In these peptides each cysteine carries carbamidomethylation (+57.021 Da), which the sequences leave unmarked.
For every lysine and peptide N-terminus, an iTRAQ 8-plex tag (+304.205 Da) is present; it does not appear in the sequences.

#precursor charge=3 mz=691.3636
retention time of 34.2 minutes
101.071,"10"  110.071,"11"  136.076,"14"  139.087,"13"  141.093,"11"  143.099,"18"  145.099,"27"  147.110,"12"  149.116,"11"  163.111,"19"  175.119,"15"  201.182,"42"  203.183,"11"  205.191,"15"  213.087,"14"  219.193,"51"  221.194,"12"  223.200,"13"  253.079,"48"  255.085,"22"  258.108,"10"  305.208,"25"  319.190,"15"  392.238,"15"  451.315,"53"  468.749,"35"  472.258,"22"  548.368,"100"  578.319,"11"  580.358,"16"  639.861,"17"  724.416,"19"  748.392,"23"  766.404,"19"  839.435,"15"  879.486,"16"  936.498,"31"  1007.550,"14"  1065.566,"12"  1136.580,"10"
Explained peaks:
m/z 451.315: y1
m/z 580.358: y2
m/z 724.416: y4
m/z 839.435: y5
m/z 936.498: y6
m/z 468.749: y6++
m/z 392.238: b1
m/z 578.319: b2
m/z 766.404: b4
m/z 879.486: b5
m/z 1007.550: b6
m/z 1136.580: b7
m/z 748.392: b4-H2O
m/z 101.071: imm. Q
Candidate sequences:
1. SWSTLQEPDGSEK (99%)
Mods: only the fixed ones
Elemental formula: C76[13C]14H142N22[15N]2O31
Monoisotopic mass: 2071.0683 Da
Mass error: +0.3 ppm
Matched intensity: 33%
Bonds covered: 10 of 12
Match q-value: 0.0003
Protein's organism: Penaeus vannamei
Observed mass: 2071.069 Da

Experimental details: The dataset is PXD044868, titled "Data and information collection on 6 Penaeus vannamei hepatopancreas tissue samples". Origin (species): Penaeus vannamei. Cleavage enzyme: trypsin. Spectra from Q Exactive HF.